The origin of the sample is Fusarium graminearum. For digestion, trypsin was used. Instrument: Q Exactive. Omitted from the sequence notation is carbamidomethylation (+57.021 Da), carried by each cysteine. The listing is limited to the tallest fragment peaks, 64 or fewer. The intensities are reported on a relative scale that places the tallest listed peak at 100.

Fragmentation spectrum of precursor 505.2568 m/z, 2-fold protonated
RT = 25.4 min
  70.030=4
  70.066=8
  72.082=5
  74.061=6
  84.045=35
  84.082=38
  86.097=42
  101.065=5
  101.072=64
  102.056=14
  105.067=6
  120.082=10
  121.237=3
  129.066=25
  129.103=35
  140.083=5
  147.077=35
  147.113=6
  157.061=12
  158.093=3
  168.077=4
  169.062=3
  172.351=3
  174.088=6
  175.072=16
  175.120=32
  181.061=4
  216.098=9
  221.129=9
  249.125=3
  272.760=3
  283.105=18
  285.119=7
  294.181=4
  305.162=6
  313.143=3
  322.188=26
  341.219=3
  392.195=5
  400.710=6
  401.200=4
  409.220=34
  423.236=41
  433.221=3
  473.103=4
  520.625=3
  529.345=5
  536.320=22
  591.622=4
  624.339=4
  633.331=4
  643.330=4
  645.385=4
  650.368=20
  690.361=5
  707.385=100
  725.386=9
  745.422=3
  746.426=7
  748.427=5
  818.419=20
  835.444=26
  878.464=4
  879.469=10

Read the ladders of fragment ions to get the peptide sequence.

The neutral mass is 1008.499 Da for the 2+ precursor at m/z 505.2568.

y series, C-terminal residue first, counted from water plus a proton (19.018):
y1 175.120: +156.102 = R
y2 322.188: +147.068 = F
y3 423.236: +101.048 = T
y4 536.320: +113.084 = L/I
y5 650.368: +114.048 = N
y6 707.385: +57.017 = G
y7 835.444: +128.059 = Q
Intact peptide (MH+) less the final y ion: 174.06 = possibly S + S

Combined: <gap 174.06>QGNLTFR. These steps give only the mass of each gap. L stands for leucine or isoleucine, which have the same mass.

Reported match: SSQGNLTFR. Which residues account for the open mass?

- SS: calculated 174.064, observed 174.06
Its calculated mass is 1008.499 Da, and the precursor gives 1008.499.

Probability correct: 99%
What each peak is:
mz,ion
74.061,Imm-T
84.045,Imm-Q-NH3
86.097,Imm-L/I
101.072,Imm-Q
120.082,Imm-F
147.077,a2
157.061,b2-H2O
158.093,y1-NH3
175.072,b2
175.120,y1
216.098,int. SQ
221.129,int. TF-CO
249.125,int. TF
285.119,b3-H2O
305.162,y2-NH3
322.188,y2
409.220,y7-H2O++
423.236,y3
536.320,y4
633.331,y5-NH3
650.368,y5
690.361,y6-NH3
707.385,y6
818.419,y7-NH3
835.444,y7